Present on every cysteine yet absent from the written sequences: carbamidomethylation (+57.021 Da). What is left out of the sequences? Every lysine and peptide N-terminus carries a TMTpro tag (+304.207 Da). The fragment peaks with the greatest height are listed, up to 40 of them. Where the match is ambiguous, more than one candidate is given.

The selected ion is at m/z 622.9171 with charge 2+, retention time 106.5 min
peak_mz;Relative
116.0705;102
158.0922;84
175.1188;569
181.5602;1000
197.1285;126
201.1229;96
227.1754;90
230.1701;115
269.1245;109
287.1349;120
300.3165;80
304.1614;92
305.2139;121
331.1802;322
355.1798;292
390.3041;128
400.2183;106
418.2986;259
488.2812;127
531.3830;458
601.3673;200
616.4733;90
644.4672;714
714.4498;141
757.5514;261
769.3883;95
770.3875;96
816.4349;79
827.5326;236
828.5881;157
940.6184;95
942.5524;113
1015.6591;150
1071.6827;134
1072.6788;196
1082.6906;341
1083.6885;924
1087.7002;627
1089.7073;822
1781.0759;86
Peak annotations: {"y1-NH3": 158.09, "y1": 175.12, "y2-NH3": 287.13, "y2": 304.16, "whole tag": 305.21, "a1": 390.30, "y3-NH3": 400.22, "b1": 418.30, "y4": 488.28, "b2": 531.38, "y5": 601.37, "a3": 616.47, "b3": 644.47, "y6": 714.45, "b4": 757.55, "y7": 827.53, "b5": 828.59}
Putative peptide: LLILALER, 99%
Modified residues: only the fixed ones | Calculated mass: 1243.8188 Da | Cleavages seen: 7 of 7 | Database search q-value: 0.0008 | Protein: Pre-mRNA-processing-splicing factor 8 (PRPF8, Q6P2Q9) | Residues: 838-845 | Protein's organism: Homo sapiens | Neutral mass: 1243.820 Da | Stretches of unproven order: none

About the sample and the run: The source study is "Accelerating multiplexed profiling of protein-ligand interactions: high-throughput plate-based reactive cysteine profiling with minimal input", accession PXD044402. Sample from Homo sapiens. The proteins were cleaved with trypsin. These are HCD spectra acquired on Orbitrap Eclipse.